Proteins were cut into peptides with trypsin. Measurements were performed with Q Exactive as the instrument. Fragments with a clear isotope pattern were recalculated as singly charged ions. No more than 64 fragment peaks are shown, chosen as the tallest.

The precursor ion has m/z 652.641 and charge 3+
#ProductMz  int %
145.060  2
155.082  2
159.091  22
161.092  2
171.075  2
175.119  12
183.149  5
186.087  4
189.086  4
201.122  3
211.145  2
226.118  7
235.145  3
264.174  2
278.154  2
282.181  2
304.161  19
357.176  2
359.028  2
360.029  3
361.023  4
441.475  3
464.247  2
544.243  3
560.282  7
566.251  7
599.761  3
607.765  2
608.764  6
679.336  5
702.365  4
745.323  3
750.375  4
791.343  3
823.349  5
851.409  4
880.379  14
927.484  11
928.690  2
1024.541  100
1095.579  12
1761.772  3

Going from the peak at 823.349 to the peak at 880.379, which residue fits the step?
Gap of 57.030 observed, consistent with residue mass 57.021 for glycine (G).

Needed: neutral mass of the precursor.
Using (m/z − 1.00728) × 3, the mass is 1954.901 Da.

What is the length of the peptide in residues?
It has 17 residues.

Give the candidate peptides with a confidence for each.
RFESTSDGPQTAIFDER
ID confidence: secure

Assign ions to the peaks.
| m/z | ion |
|---|---|
| 304.16 | y(2) |
| 880.38 | b(8) |
| 175.12 | y(1) |
| 566.25 | y(4) |
| 823.35 | b(7) |
| 679.34 | y(5) |
| 750.38 | y(6) |
| 851.41 | y(7) |
| 544.24 | b(10)-H2O 2+ |

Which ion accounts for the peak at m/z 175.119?
The annotation at m/z 175.119 is y(1), which stands for the last residue (R), charge 1+.

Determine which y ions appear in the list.
y1, y2, y4, y5, y6 and y7.